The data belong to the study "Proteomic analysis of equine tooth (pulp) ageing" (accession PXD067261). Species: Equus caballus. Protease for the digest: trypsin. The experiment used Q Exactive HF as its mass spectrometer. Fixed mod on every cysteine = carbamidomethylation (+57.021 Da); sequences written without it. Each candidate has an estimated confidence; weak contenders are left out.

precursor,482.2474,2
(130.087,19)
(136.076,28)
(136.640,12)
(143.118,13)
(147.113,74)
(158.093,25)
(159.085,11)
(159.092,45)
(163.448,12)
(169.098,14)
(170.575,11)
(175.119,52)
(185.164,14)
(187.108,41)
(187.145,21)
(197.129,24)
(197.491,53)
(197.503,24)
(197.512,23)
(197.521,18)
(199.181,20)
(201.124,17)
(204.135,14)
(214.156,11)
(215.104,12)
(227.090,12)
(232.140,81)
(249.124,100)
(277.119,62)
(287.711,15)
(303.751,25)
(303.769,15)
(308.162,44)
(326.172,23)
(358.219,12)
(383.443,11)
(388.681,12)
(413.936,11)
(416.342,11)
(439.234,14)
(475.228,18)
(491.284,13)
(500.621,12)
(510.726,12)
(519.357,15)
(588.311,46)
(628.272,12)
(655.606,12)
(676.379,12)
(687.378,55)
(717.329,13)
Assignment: FEVLQDGR
Estimated probability: 90%
Competing matches: -
PTMs: none
Theoretical neutral mass: 962.4821 Da
Mass error: -2.0 ppm
Cleavages seen: 5 of 7
Organism: Equus caballus
Order not fixed by the main ion series: F1-E2, Q5-D6
Explained peaks: 175.119 is y1, 232.140 is y2, 475.228 is y4, 588.311 is y5, 687.378 is y6, 277.119 is b2, 158.093 is y1-NH3, 249.124 is a2